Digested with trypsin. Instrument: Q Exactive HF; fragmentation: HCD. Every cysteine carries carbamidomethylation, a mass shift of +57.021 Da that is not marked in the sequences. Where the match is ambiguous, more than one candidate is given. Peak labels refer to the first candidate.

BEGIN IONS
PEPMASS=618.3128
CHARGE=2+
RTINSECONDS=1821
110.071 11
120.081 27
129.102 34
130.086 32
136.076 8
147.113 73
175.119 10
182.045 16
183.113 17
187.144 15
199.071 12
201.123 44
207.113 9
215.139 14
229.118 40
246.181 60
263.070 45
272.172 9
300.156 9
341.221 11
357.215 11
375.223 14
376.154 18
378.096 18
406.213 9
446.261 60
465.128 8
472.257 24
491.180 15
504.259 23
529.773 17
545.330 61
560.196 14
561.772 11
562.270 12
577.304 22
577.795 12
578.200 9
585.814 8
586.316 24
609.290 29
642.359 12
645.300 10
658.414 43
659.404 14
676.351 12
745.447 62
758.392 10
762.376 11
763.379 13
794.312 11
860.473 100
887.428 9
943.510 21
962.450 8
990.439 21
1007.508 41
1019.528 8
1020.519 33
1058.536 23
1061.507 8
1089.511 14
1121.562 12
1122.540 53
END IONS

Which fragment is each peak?
147.113,y1
246.181,y2
375.223,y3
446.261,y4
545.330,y5
658.414,y6
745.447,y7
860.473,y8
1007.508,y9
504.259,y9²⁺
1122.540,y10
561.772,y10²⁺
229.118,b2
376.154,b3
491.180,b4
990.439,b9
1089.511,b10
129.102,y1-H2O
130.086,y1-NH3
357.215,y3-H2O
943.510,y9-CH4SO
472.257,y9-CH4SO²⁺
1058.536,y10-CH4SO
529.773,y10-CH4SO²⁺
560.196,b5-H2O
201.123,a2
962.450,a9
586.316,p-CH4SO²⁺
263.070,internal DM[Oxidation]
300.156,internal VAE
378.096,internal DM[Oxidation]D
465.128,internal DM[Oxidation]DS
562.270,y10²⁺ 13C

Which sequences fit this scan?
LDM[Oxidation]DSIVAEVK
ID confidence: 99%

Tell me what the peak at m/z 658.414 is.
The ion observed at m/z 658.414 is y6. It represents the last 6 residues (IVAEVK), charge 1+.